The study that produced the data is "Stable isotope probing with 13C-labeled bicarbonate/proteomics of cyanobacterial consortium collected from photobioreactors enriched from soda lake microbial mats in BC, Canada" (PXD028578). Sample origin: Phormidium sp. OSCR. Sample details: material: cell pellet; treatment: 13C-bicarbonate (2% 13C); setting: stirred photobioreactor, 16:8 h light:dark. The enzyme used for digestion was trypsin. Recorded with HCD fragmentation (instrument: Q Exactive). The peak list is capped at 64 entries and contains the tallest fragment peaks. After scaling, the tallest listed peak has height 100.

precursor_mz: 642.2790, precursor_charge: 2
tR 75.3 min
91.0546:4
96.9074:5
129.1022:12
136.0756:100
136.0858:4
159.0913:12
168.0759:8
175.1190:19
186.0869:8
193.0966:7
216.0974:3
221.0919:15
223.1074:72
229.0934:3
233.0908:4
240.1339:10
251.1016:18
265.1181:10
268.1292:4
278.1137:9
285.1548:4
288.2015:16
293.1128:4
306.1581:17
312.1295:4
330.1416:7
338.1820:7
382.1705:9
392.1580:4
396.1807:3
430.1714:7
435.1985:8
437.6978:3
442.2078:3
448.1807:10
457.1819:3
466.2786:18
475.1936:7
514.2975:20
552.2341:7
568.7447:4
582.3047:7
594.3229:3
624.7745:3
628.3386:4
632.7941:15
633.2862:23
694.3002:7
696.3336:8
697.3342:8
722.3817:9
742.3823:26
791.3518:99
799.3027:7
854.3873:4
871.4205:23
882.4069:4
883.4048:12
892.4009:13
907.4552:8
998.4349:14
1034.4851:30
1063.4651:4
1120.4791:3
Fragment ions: 175.1190 -> y1; 306.1581 -> y2; 435.1985 -> y3; 694.3002 -> y5; 791.3518 -> y6; 396.1807 -> y6 2+; 892.4009 -> y7; 1063.4651 -> y9; 1120.4791 -> y10; 221.0919 -> b2; 278.1137 -> b3; 392.1580 -> b4; 437.6978 -> y7-H2O 2+; 552.2341 -> y10-NH3 2+; 475.1936 -> b5-H2O; 193.0966 -> a2; 216.0974 -> internal-NT; 229.0934 -> internal-GGN; 330.1416 -> internal-GGNT; 136.0756 -> imm Y
Suggested sequence: YGGNTPC[+57.0215]VEMR (99%)
Chemical formula: C52H82N16O18S2
Calculated monoisotopic mass: 1282.5434 Da
Error: +0.0 ppm
Intensity explained: 41%
Bonds covered: 9 of 10
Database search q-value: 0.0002
Residues the ladder does not order: C7-V8
Further peaks fit a co-eluting peptide: SYYENNPELR [z=2] - 251.1016 -> b2; 288.2015 -> y2; 514.2975 -> y4; 628.3386 -> y5; 742.3823 -> y6; 871.4205 -> y7; 1034.4851 -> y8